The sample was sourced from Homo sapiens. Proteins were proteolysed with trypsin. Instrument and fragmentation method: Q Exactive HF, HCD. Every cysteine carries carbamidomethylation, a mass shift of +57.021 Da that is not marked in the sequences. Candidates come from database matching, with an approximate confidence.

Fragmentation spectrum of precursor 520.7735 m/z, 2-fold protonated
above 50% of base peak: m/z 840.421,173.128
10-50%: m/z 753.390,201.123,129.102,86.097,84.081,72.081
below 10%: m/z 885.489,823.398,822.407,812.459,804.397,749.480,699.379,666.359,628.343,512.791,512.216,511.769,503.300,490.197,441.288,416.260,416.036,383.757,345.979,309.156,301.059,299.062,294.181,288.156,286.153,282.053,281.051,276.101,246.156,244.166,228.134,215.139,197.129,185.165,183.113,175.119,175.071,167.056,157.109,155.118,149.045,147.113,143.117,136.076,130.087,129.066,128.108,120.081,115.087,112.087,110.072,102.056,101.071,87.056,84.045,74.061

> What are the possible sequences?
TVSSYSLQR (prob. 0.99)

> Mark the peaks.
72.081  imm V
74.061  a1
84.045  imm Q-NH3
86.097  imm L/I
101.071  imm Q
112.087  imm R-NH3
136.076  imm Y
157.109  y1-H2O
173.128  a2
175.071  int(SS)
175.119  y1
183.113  b2-H2O
201.123  b2
286.153  y2-NH3
288.156  b3
416.260  y3
511.769  prec-H2O^2+
666.359  y5
753.390  y6
822.407  y7-H2O
823.398  y7-NH3
840.421  y7

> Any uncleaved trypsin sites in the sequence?
No missed cleavages.

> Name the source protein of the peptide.
Cell division cycle-associated protein 4 (CDCA4, Q9BXL8), residues 26 to 34.

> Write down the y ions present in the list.
y1, y3, y5, y6 and y7.